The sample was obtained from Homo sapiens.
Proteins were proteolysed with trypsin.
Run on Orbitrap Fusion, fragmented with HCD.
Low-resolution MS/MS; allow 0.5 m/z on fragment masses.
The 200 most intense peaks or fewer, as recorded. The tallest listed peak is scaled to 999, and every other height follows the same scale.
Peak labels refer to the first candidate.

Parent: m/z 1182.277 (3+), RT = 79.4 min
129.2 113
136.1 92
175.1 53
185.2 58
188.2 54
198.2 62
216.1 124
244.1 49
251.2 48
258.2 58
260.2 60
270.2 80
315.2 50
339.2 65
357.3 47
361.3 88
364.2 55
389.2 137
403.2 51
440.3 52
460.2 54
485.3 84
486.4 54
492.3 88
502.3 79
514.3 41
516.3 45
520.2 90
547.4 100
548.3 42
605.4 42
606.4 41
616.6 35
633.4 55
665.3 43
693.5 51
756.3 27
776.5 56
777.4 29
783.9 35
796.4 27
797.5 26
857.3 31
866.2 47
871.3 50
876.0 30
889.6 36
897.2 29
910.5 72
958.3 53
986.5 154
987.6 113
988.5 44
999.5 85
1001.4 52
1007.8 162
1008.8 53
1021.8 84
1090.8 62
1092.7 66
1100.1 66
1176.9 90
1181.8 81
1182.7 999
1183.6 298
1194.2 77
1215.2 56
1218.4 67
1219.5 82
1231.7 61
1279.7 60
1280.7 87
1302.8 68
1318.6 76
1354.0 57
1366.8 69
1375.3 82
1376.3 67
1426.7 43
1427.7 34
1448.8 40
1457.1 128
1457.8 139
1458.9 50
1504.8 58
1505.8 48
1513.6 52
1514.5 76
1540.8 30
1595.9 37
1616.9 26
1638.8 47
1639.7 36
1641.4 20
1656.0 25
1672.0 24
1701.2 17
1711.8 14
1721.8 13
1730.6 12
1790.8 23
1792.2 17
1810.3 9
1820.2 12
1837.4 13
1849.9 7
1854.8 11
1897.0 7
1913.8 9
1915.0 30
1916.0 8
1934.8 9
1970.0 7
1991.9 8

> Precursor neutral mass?
3543.809 Da; that is (m/z − 1.00728) times 3.

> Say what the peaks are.
260.2 [y_2 +LK], 361.3 [y_3 +T], 460.2 [y_4 +V], 547.4 [y_5 +S], 889.6 [y_8 +NLD], 986.5 [y_9 +P], 1231.7 [y_11 +NM], 616.6 [y_11^2], 1302.8 [y_12 +A], 1913.8 [y_18], 1218.4 [y_22^2], 1318.6 [y_24^2 +TV], 1375.3 [y_25^2 +N], 1457.1 [y_26^2 +Y], 1513.6 [y_27^2 +I], 1638.8 [y_29^2 +SY], 1092.7 [y_29^3], 270.2 [b_3 +VGL], 357.3 [b_4 +S], 520.2 [b_5 +Y], 633.4 [b_6 +I], 796.4 [b_7 +Y], 910.5 [b_8 +N], 1366.8 [b_12], 1897.0 [y_18-NH3], 339.2 [b_4-H2O], 1711.8 [b_15-NH3], 605.4 [a_6], 129.2 [a_2 or y_1-H2O], 1021.8 [y_19^2 or b_18^2], 136.1 [imm Y], 548.3 [y_5 13C], 987.6 [y_9 13C]

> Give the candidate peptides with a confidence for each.
  VGLSYIYNTVQQHKPEQGSLANMPNLDSVTLK [0.99]

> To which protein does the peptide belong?
Conserved oligomeric Golgi complex subunit 6 (COG6, Q9Y2V7), residues 548 to 579.

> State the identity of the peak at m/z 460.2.
m/z 460.2 is identified as y_4, representing the last 4 residues (VTLK), charge 1+.

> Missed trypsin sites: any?
Zero missed sites.

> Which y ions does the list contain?
y2, y3, y4, y5, y8, y9, y11, y12, y18, y22, y24, y25, y26, y27 and y29.